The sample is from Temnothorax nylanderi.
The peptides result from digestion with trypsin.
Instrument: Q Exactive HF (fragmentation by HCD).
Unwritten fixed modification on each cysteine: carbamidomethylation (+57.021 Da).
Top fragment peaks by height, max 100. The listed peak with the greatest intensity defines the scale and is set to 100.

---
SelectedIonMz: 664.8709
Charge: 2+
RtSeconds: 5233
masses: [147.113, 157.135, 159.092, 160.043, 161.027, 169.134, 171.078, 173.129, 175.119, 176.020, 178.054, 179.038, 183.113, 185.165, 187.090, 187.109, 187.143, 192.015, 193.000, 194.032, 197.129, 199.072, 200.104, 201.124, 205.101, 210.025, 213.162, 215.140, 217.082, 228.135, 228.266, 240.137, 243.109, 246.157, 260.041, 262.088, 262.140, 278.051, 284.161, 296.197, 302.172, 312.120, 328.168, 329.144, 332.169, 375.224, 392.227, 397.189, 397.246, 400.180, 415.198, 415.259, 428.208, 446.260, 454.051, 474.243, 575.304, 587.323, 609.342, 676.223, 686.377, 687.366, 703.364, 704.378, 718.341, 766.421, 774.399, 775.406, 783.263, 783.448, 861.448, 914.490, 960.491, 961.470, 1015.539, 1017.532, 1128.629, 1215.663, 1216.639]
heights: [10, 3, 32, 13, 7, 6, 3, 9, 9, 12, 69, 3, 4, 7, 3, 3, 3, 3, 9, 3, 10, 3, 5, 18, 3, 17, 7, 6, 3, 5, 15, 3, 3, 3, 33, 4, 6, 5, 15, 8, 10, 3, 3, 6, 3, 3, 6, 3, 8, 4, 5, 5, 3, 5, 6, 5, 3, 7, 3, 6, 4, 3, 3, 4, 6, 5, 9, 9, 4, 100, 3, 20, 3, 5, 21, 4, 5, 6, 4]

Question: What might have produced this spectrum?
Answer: ISLTMPVINNAR
Chance of being right: 99%

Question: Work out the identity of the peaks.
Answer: a2 = 173.13; y1 = 175.12; b2-H2O = 183.11; b2 = 201.12; y2 = 246.16; int SLT-H2O = 284.16; b3-H2O = 296.20; int SLT = 302.17; int MPV = 328.17; y7(2+) = 392.23; b4-H2O = 397.25; b4 = 415.26; y4 = 474.24; y5 = 587.32; y7-NH3 = 766.42; y7 = 783.45; y8 = 914.49; y9 = 1015.54; y10 = 1128.63; y11 = 1215.66

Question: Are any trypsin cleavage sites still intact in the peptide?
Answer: No.

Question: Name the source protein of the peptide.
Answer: 6-phosphogluconolactonase (LOC112454532, A0A6J1PR63, Temnothorax curvispinosus), residues 176 to 187.

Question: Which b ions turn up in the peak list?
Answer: b2 and b4.

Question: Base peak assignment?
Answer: The annotation at m/z 783.448 is y7, which stands for the last 7 residues (PVINNAR), charge 1+.